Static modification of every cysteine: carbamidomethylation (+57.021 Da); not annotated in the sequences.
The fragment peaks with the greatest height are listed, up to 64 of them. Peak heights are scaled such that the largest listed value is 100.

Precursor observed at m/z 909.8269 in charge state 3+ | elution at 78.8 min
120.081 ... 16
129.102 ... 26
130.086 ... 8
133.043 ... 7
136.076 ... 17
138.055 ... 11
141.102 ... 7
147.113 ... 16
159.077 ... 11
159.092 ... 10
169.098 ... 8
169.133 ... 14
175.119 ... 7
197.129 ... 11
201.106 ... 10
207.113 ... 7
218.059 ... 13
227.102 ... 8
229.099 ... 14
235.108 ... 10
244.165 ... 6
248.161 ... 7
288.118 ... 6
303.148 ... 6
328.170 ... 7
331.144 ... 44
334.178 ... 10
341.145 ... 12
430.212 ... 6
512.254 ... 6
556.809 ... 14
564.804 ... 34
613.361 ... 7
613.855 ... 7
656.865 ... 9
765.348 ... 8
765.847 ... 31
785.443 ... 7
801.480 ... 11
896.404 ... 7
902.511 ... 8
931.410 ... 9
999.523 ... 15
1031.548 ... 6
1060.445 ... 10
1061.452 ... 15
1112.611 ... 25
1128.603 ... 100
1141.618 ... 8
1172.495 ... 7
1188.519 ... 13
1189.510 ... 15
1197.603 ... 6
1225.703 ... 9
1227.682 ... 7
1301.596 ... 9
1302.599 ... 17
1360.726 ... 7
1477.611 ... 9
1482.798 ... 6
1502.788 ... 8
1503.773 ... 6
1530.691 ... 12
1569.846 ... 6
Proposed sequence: SFVISHITNILSSTVPETQELRQK
Probability correct: 0.90
Mods: none | Formula: C120H199N33O39 | Calculated mass: 2726.4603 Da | Cleavages seen: 11 of 23 | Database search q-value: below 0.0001 | Residues whose order the peaks leave open: S1-F2, I4-N9, S13-T14, T18-Q23
Ions assigned:
120.081 ... 16 [imm. F]
129.102 ... 26 [y1-H2O+]
130.086 ... 8 [y1-NH3+]
133.043 ... 7 [unknown]
136.076 ... 17 [unknown]
138.055 ... 11 [unknown]
141.102 ... 7 [unknown]
147.113 ... 16 [y1+]
159.077 ... 11 [unknown]
159.092 ... 10 [unknown]
169.098 ... 8 [unknown]
169.133 ... 14 [unknown]
175.119 ... 7 [unknown]
197.129 ... 11 [unknown]
201.106 ... 10 [unknown]
207.113 ... 7 [a2+]
218.059 ... 13 [unknown]
227.102 ... 8 [unknown]
229.099 ... 14 [unknown]
235.108 ... 10 [b2+]
244.165 ... 6 [unknown]
248.161 ... 7 [unknown]
288.118 ... 6 [unknown]
303.148 ... 6 [unknown]
328.170 ... 7 [unknown]
331.144 ... 44 [unknown]
334.178 ... 10 [b3+]
341.145 ... 12 [unknown]
430.212 ... 6 [unknown]
512.254 ... 6 [unknown]
556.809 ... 14 [b10++]
564.804 ... 34 [y9++]
613.361 ... 7 [b11++]
613.855 ... 7 [unknown]
656.865 ... 9 [b12++]
765.348 ... 8 [unknown]
765.847 ... 31 [unknown]
785.443 ... 7 [unknown]
801.480 ... 11 [unknown]
896.404 ... 7 [unknown]
902.511 ... 8 [y7+]
931.410 ... 9 [unknown]
999.523 ... 15 [b9+]
1031.548 ... 6 [y8+]
1060.445 ... 10 [unknown]
1061.452 ... 15 [unknown]
1112.611 ... 25 [b10+]
1128.603 ... 100 [y9+]
1141.618 ... 8 [unknown]
1172.495 ... 7 [unknown]
1188.519 ... 13 [unknown]
1189.510 ... 15 [unknown]
1197.603 ... 6 [unknown]
1225.703 ... 9 [b11+]
1227.682 ... 7 [y10+]
1301.596 ... 9 [unknown]
1302.599 ... 17 [unknown]
1360.726 ... 7 [unknown]
1477.611 ... 9 [unknown]
1482.798 ... 6 [b14-H2O+]
1502.788 ... 8 [y13+]
1503.773 ... 6 [unknown]
1530.691 ... 12 [unknown]
1569.846 ... 6 [unknown]

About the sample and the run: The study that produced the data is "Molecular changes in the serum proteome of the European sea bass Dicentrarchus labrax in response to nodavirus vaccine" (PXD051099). Sample: Dicentrarchus labrax. Conditions of this sample: material: blood serum. The peptides result from digestion with trypsin. Mass spectrometer used: Orbitrap Exploris 480.